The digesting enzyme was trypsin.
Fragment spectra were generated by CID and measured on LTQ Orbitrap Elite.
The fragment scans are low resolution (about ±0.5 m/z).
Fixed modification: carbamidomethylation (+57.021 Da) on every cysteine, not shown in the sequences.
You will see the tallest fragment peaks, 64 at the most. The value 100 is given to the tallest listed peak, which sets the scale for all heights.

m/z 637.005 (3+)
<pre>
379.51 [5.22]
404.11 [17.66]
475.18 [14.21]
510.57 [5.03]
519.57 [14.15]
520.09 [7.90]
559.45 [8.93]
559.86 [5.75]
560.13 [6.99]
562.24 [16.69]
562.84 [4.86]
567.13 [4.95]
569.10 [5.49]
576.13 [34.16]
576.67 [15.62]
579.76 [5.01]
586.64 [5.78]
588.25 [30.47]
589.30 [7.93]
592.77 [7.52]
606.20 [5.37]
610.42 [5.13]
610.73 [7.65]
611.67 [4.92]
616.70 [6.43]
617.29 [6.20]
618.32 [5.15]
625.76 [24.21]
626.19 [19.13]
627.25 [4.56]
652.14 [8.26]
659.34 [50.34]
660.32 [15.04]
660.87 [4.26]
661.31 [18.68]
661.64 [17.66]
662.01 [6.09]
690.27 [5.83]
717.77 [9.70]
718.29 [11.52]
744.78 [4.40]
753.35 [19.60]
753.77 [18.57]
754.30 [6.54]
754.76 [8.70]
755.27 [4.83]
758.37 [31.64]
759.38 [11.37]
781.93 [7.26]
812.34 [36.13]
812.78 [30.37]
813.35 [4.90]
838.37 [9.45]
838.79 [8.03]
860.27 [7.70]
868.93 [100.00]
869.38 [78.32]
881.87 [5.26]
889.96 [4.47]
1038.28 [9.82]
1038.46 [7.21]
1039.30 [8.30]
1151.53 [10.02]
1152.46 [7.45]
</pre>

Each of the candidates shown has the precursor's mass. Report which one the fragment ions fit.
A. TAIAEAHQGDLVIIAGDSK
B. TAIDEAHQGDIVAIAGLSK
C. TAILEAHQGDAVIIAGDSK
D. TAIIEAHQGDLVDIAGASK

TAIDEAHQGDIVAIAGLSK (B). Per candidate, the matched b and y ions number 5 for A, 22 for B, 5 for C and 5 for D.

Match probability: 99%
What each peak is: y4 404.11 | y5 475.18 | b10++ 519.57 | b11++ 576.13 | y6 588.25 | y6 M+1 589.30 | b12++ 625.76 | b13-H2O++ 652.14 | y7 659.34 | y7 M+1 660.32 | b13++ 661.31 | y14++ 690.27 | b14++ 718.29 | b15++ 753.35 | y8 758.37 | y8 M+1 759.38 | b16++ 781.93 | y16++ 812.34 | b17++ 838.37 | y17++ 868.93 | b18++ 881.87 | b10 1038.28 | b11 1151.53 | b11 M+1 1152.46